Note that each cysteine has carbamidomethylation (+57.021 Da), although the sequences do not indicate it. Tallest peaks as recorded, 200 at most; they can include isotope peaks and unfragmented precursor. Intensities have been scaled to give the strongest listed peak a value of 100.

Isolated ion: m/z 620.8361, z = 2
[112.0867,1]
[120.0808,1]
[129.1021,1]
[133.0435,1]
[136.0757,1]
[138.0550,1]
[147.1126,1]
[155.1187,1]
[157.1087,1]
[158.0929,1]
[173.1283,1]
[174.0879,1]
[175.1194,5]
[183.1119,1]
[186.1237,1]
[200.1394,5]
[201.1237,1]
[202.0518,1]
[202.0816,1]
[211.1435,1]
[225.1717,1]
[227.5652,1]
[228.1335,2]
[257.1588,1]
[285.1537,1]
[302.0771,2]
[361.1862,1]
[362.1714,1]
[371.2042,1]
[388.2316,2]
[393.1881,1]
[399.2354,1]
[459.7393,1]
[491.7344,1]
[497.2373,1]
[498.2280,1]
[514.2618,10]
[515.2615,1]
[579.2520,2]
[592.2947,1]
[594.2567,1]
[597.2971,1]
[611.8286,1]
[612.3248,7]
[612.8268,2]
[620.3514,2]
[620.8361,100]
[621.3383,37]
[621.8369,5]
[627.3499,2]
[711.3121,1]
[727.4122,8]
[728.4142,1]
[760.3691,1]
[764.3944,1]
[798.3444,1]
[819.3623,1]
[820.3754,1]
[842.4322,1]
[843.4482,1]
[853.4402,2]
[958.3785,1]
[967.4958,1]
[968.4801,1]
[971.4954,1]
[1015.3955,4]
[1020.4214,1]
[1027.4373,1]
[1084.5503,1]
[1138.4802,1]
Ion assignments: 175.12 y1 +R, 388.23 y3 +NV, 727.41 y6 +LPE, 842.43 y7 +D, 971.50 y8 +E, 1084.55 y9 +L, 399.24 b3 +RLE, 514.26 b4 +D, 627.35 b5 +L, 853.44 b7 +PE, 967.50 b8 +N, 157.11 y1-H2O, 158.09 y1-NH3, 257.16 y2-NH3, 371.20 y3-NH3, 597.30 y5-NH3, 497.24 b4-NH3, 611.83 prec-H2O²⁺, 612.32 prec-NH3²⁺, 620.84 prec²⁺, 211.14 int(LP), 112.09 Imm-R-NH3, 515.26 b4 13C, 612.83 prec-NH3²⁺ 13C, 621.34 prec²⁺ 13C, 621.84 prec²⁺ 13C2, 728.41 y6 13C
Ranking:
1. RLEDLPENVR (prob. 0.99)
Mods: none | Calculated mass: 1239.6571 Da | Intensity explained: 84% | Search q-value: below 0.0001 | Neutral mass: 1239.658 Da | Order not fixed by the main ion series: P6-E7

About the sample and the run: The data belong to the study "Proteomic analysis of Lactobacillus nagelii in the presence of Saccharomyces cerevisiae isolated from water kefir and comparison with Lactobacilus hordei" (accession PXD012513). Label-free proteomics of water kefir lactic acid bacteria (Lactobacillus nagelii and Lactobacillus hordei) grown alone or in co-culture with Saccharomyces cerevisiae, to predict metabolic exchange between bacteria and yeast. Cultures were grown in water kefir medium for 10 h in triplicate; this dataset holds a single-culture L. hordei run. Sample details: organism: Liquorilactobacillus hordei; strain: TMW 1.1822; material: whole culture cells; treatment: none (single culture); time: 10 hour; medium: water kefir medium. Protease for the digest: trypsin. Fragmentation was carried out by HCD, with Q Exactive HF as the instrument.